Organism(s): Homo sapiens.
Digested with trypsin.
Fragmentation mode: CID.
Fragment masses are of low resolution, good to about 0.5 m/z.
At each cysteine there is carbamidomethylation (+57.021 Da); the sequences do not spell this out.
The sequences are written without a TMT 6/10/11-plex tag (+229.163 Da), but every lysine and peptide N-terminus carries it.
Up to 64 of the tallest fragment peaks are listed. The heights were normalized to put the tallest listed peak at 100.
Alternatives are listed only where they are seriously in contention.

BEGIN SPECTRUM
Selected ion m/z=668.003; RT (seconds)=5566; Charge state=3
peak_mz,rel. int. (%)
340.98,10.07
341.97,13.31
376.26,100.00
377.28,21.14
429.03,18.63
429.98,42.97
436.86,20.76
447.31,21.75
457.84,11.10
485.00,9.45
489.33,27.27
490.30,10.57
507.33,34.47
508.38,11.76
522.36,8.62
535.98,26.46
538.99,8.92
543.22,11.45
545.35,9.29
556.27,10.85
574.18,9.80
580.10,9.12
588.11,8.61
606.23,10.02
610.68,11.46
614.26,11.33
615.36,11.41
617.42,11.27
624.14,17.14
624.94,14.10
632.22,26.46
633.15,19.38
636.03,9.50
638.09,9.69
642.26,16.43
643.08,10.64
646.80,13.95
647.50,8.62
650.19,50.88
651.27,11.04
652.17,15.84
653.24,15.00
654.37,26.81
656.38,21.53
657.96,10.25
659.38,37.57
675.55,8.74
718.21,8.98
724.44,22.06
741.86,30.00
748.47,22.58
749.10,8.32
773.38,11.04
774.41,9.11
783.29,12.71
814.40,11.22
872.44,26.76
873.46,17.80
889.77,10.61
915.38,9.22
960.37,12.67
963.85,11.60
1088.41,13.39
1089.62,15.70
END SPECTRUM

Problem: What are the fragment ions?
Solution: y1 +K (376.26) | y2 +M (507.33) | y3 +M[Oxidation] (654.37) | y4 +E (783.29) | y6^2 +EM (522.36) | y8^2 +VS (615.36) | b3 +DLS (545.35) | b5 +DL (773.38) | b6 +V (872.44) | b6^2 (436.86) | b11^2 (748.47) | y2-H2O (489.33) | y1+i (377.28) | y2-H2O+i (490.30) | y2+i (508.38) | b6+i (873.46)

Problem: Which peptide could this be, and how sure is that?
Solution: DLSDLVSEMEM[Oxidation]MK [0.95]

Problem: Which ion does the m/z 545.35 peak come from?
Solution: m/z 545.35: b3, the first 3 residues (DLS), charge 1+.

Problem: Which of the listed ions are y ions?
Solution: y1, y2, y3, y4, y6 and y8.

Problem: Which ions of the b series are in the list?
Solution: b3, b5, b6 and b11.